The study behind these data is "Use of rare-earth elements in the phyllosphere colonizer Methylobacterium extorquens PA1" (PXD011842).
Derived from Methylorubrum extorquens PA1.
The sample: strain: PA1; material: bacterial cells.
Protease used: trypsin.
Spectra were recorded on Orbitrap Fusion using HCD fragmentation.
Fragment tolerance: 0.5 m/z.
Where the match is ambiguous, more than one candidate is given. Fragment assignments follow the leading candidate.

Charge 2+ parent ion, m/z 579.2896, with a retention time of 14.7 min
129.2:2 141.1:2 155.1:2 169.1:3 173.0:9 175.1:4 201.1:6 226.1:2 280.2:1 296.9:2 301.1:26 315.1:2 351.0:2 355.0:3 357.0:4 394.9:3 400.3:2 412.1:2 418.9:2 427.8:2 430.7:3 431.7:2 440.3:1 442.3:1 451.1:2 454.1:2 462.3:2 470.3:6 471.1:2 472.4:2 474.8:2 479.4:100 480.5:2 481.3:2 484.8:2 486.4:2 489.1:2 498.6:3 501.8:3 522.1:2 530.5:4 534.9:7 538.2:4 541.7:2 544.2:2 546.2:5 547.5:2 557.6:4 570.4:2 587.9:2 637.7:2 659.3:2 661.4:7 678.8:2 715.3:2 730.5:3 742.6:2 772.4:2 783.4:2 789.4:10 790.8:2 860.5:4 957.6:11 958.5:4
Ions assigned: 175.1 is y1 | 489.1 is y3 | 546.2 is y4 | 661.4 is y5 | 789.4 is y6 | 860.5 is y7 | 957.6 is y8 | 479.4 is y8²⁺ | 201.1 is b2 | 472.4 is y3-NH3 | 772.4 is y6-NH3 | 173.0 is a2 | 958.5 is y8 isotope
Leading candidate: AEPAQDGWKR (confident, 99%)
Elemental formula: C50H76N16O16; Explained intensity: 54%; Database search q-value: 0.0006; Source protein: Dienelactone hydrolase family protein (KEC54_10230, A0AAX3WMI3); Neutral mass: 1156.565 Da; Stretches of unproven order: A1-E2, W8-K9